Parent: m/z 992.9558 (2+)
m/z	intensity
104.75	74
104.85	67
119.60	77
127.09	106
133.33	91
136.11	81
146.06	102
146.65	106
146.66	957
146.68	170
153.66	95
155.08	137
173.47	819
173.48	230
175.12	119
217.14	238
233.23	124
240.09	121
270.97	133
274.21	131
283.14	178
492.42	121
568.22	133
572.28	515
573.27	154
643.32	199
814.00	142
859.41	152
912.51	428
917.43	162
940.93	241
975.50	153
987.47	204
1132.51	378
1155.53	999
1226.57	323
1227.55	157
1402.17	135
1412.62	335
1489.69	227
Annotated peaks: 175.12 is y1 +R; 572.28 is y5; 643.32 is y6 +A; 1155.53 is y11; 1226.57 is y12 +A; 1412.62 is y14 +GE; 573.27 is b5; 217.14 is a2
Best candidate: MLEQAGEAPESQAAPGNER
Probability correct: 90%
Modifications: none; Molecular formula: C80H129N25O32S; Calculated monoisotopic mass: 1983.8956 Da; Precursor error: +0.7 ppm; Backbone bonds with an ion: 6 of 18; Protein match: Secretogranin-2 (H4Q32_004485, A0ABQ8MYG3)

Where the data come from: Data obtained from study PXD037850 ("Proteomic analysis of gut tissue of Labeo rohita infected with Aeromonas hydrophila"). Sample origin: Labeo rohita. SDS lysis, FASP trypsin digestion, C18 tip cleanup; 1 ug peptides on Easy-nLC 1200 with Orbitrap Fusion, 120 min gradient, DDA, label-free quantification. Sample details: material: intestine tissue; treatment: vehicle (PBS injection); time: 48 hours post infection. The enzyme used for digestion was trypsin. Instrument: Orbitrap Fusion, HCD.